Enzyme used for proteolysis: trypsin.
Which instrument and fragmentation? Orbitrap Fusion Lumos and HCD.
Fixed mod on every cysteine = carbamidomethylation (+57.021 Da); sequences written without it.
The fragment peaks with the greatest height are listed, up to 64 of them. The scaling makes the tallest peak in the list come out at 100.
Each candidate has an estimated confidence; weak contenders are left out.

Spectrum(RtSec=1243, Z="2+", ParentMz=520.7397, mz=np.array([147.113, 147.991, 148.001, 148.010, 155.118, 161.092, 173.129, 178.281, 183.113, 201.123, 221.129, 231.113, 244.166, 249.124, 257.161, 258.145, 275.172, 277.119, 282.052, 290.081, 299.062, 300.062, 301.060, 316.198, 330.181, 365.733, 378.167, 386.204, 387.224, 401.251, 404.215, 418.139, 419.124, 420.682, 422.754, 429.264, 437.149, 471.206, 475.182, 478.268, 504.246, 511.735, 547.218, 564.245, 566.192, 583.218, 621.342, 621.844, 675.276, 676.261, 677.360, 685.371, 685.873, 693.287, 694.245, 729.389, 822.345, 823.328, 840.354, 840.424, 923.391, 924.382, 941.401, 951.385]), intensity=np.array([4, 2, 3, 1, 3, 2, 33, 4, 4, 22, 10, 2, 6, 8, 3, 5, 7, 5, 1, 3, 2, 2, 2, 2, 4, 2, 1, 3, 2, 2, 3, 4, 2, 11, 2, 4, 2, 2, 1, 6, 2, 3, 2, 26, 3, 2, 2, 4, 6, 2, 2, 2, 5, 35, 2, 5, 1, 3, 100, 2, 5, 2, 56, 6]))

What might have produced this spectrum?
VTFECEQK (99%)

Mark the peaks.
y(6)+ 840.354; y(7)+ 941.401; y(5)+ 693.287; a(2)+ 173.129; y(4)+ 564.245; b(2)+ 201.123; y(6)++ 420.682; internal TF-CO 221.129; internal TF 249.124; y(2)+ 275.172; y(5)-H2O+ 675.276; internal FE 277.119; y(2)-NH3+ 258.145; y(7)-H2O+ 923.391; y(1)+ 147.113; internal CEQ 418.139; b(3)-H2O+ 330.181; b(2)-H2O+ 183.113; y(3)-H2O+ 386.204; y(3)+ 404.215; y(2)-H2O+ 257.161; internal EC 290.081; prec-H2O++ 511.735; internal FECE 566.192; y(6)-NH3+ 823.328; y(7)++ 471.206; internal FEC 437.149; y(4)-NH3+ 547.218; internal TF-H2O 231.113; internal ECE 419.124; y(5)-NH3+ 676.261; y(7)-NH3+ 924.382; y(6)-H2O+ 822.345; internal TFE 378.167